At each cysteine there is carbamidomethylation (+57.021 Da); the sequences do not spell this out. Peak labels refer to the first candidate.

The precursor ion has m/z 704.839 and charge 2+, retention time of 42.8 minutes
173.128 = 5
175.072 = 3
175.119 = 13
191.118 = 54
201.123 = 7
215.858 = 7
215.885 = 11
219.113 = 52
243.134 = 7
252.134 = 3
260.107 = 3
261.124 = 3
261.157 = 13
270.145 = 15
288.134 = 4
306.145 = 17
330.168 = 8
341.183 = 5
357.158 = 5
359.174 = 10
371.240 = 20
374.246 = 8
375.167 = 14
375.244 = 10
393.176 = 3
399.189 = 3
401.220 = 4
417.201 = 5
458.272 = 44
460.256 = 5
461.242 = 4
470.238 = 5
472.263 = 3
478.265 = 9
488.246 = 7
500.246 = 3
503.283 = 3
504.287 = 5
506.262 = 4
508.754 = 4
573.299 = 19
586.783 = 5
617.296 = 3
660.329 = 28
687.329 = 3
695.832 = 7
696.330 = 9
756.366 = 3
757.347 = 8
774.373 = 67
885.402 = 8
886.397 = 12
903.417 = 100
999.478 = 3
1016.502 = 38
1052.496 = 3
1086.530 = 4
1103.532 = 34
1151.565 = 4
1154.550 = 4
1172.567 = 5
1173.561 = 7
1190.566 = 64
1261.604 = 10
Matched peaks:
m/z 175.119: y1
m/z 371.240: y3
m/z 458.272: y4
m/z 573.299: y5
m/z 660.329: y6
m/z 774.373: y7
m/z 903.417: y8
m/z 1016.502: y9
m/z 508.754: y9 2+
m/z 1103.532: y10
m/z 1190.566: y11
m/z 1261.604: y12
m/z 219.113: b2
m/z 306.145: b3
m/z 393.176: b4
m/z 506.262: b5
m/z 756.366: y7-H2O
m/z 757.347: y7-NH3
m/z 885.402: y8-H2O
m/z 886.397: y8-NH3
m/z 999.478: y9-NH3
m/z 586.783: y11-H2O 2+
m/z 288.134: b3-H2O
m/z 375.167: b4-H2O
m/z 488.246: b5-H2O
m/z 617.296: b6-H2O
m/z 191.118: a2
m/z 478.265: a5
m/z 695.832: p-H2O 2+
m/z 696.330: p-NH3 2+
m/z 173.128: internal-SL-CO
m/z 175.072: internal-SS
m/z 201.123: internal-SL
m/z 243.134: internal-LE
m/z 330.168: internal-SLE
m/z 399.189: internal-DSPV
m/z 417.201: internal-SSLE
Best hit: FASSLENSDSPVR
Estimated probability: 99%
Chemical formula: C59H93N17O23 | Explained intensity: 82% | Backbone bonds with an ion: 11 of 12 | Protein match: Supervillin (SVIL, O46385) | Residues: 890-902

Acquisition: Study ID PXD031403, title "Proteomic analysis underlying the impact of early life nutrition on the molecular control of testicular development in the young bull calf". The sample under study is from Bos taurus. Conditions of this sample: material: testes parenchyma. Protease used: trypsin. How were the spectra acquired? On Q Exactive, using HCD.